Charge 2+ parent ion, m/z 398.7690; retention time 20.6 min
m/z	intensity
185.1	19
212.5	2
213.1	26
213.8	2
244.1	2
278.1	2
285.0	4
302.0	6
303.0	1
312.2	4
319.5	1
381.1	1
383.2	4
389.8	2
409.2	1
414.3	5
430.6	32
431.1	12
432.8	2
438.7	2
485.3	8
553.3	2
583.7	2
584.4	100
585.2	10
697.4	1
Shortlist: {"VIVPQLK": "60%", "VLVQIPK": "15%", "none of these": "25%"}
Ion assignments, assuming the first:
a2 185.1
b2 213.1
b3 312.2
b4 409.2
y4 485.3
y5 584.4
y5+i 585.2

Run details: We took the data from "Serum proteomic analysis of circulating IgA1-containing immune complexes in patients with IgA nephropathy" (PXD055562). The sample under study is from Homo sapiens. Experimental condition: material: blood serum; extract: monomeric IgA1 fraction. The enzyme used for digestion was trypsin. The peptides were measured on LTQ Orbitrap Velos. Fragment m/z values are accurate only to about 0.5.